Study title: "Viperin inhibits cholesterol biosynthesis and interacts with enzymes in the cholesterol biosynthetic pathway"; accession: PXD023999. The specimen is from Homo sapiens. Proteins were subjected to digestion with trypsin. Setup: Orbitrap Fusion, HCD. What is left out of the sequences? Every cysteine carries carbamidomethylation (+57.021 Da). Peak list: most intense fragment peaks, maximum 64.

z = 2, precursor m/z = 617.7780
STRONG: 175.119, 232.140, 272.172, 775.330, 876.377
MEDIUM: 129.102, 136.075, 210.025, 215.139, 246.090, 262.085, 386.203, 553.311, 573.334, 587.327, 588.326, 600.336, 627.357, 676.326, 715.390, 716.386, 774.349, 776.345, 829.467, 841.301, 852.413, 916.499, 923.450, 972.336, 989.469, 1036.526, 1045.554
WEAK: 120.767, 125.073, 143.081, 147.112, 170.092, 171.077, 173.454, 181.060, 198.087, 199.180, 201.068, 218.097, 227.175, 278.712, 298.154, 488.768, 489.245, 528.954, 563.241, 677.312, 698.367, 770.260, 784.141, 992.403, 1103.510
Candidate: MNLTGNDQEGR
Probability: 99%
Alternative assignments: n/a
PTMs: none; Chemical formula: C47H79N17O20S; Calculated mass: 1233.5408 Da; Error: +0.5 ppm; Share of listed intensity explained: 33%; Protein: MAX gene-associated protein (MGA, Q8IWI9); Location: 3028-3038; Protein's organism: Homo sapiens; Precursor neutral mass: 1233.541 Da
Fragment annotation: y1 at 175.119, y2 at 232.140, y4 at 489.245, y7 at 775.330, y8 at 876.377, y9 at 989.469, y10 at 1103.510, b2 at 246.090, a2 at 218.097, internal NLTG at 386.203